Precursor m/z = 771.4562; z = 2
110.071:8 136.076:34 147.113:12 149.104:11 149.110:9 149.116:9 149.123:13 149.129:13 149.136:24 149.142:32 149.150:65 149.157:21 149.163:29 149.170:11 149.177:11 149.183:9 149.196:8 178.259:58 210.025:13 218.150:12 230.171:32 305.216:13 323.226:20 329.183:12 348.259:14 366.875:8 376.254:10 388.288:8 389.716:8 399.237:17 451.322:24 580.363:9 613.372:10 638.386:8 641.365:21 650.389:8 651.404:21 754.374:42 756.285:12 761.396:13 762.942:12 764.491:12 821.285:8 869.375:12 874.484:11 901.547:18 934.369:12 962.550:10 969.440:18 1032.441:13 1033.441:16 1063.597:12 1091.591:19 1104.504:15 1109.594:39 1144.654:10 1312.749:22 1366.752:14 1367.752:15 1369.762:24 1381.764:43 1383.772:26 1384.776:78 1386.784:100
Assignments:
- y1 +K(+304.21), 451.322
- y2 +E, 580.363
- y3 +A, 651.404
- y4 +L, 764.491
- y5 +H, 901.547
- y8^2 +RLE, 650.389
- b3 +LER, 399.237
- b5 +LE, 641.365
- b6^2 +H, 389.716
- b8 +LA, 962.550
- b9 +E, 1091.591
- b6-NH3, 761.396
- b7-NH3, 874.484
- a5, 613.372
- a9, 1063.597
- p-NH3^2, 762.942
- H immonium, 110.071
- tag ion, 305.216
ID: LERLEHLAEK(+304.21)
Assignment confidence: 99%
Chemical formula: C62[13C]7H117N17[15N]2O20 | Monoisotopic mass: 1540.8898 Da | Error: +5.2 ppm | Bonds covered: 7 of 9 | Source protein: Alpha-actinin-2 (Actn2, Q9JI91) | Residues: 396-405 | Organism: Mus musculus | Precursor neutral mass: 1540.898 Da | Residues whose order the peaks leave open: L1-E2, L4-E5

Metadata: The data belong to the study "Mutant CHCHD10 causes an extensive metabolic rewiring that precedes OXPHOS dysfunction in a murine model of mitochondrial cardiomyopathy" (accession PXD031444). organism=Mus musculus. Recorded for this sample: material: heart. Protease for the digest: trypsin. Fragmentation: HCD; instrument: Orbitrap Fusion Lumos.